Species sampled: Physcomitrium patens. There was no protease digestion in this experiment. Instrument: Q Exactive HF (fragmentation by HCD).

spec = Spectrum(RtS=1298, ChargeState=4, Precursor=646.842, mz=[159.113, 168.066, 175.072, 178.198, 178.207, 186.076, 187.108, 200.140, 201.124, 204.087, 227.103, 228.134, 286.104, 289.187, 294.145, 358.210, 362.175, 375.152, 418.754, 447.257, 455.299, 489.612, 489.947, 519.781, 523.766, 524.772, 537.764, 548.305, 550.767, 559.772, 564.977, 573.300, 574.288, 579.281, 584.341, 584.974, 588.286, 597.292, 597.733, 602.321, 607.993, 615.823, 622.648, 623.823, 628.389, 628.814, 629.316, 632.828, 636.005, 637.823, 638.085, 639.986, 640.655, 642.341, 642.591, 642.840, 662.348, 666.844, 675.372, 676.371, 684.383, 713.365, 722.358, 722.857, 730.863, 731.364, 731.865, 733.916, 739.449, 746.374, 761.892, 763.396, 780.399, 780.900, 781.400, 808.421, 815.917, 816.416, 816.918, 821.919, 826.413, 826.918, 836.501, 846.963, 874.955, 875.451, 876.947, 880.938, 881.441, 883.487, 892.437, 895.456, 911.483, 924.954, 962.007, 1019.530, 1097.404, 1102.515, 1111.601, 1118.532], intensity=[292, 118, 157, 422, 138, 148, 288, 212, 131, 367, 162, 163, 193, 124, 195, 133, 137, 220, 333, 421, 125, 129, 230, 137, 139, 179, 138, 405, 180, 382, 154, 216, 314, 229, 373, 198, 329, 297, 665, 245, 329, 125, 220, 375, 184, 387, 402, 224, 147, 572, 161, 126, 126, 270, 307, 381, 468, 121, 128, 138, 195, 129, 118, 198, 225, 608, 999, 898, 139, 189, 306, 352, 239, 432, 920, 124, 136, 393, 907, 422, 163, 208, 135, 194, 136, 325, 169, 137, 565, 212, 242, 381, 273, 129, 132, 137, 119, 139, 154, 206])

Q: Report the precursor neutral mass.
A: By the relation M = (m/z − 1.00728) × 4, M is 2583.339 Da.

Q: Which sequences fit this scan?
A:
1. NLKVEPKTDKVDVPEETNTGTKAA, 99%

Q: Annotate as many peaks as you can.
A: 733.916 b13^2, 662.348 y7, 780.900 y15^2 M+1, 447.257 y5, 548.305 y6, 559.772 y11^2, 642.840 precursor-17^4 M+1, 584.341 b5, 763.396 y8, 607.993 b16^3, 642.591 precursor-17^4, 187.108 y4-17^2, 911.483 b16^2, 642.341 precursor-18^4, 892.437 y9, 780.399 y15^2, 489.947 b13^3 M+1, 200.140 a2, 1118.532 y11, 684.383 b12^2, 846.963 b15^2, 746.374 y8-17, 550.767 y11-18^2, 228.134 b2, 564.977 b15^3, 358.210 int. GTKA, 962.007 b17^2, 489.612 b13^3, 713.365 b19^3, 675.372 b12-18^2, 455.299 b4, 289.187 y3

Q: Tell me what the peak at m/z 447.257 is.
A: mz=447.257; ion=y5; description=the last 5 residues (GTKAA), charge 1+

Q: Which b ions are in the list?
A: b2, b4, b5, b12, b13, b15, b16, b17 and b19.

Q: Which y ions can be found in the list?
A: y3, y5, y6, y7, y8, y9, y11 and y15.